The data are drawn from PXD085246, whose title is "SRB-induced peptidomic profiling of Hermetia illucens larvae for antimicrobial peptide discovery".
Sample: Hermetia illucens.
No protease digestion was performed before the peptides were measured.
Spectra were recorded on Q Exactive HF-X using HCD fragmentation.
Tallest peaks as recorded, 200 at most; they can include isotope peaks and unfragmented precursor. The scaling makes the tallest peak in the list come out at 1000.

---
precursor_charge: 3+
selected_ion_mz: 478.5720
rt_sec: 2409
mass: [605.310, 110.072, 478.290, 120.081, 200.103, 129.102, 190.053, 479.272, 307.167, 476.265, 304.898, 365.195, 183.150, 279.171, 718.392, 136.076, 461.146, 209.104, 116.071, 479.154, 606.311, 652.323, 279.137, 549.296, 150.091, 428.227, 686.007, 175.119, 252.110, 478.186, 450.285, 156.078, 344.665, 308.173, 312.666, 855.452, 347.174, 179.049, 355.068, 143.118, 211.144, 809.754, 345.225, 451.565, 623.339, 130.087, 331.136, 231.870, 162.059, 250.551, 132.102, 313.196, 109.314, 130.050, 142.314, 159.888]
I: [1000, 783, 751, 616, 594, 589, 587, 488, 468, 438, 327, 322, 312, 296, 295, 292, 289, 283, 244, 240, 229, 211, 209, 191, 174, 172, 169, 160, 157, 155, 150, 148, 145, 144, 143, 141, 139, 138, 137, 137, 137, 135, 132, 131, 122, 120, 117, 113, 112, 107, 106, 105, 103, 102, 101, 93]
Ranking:
  [Acetyl]-M[Oxidation]FKNHLEMIGR (confidence 99%)
Calculated mass: 1432.6955 Da | Matched intensity: 38% | Organism: Hermetia illucens
Ion assignments:
175.119: y1
345.225: y3
476.265: y4
605.310: y5
718.392: y6
855.452: y7
428.227: y7++
549.296: y9++
190.053: b1
652.323: b5-CH4SO
162.059: a1
365.195: int. NHL
110.072: imm(H)
120.081: imm(F)
606.311: y5 iso1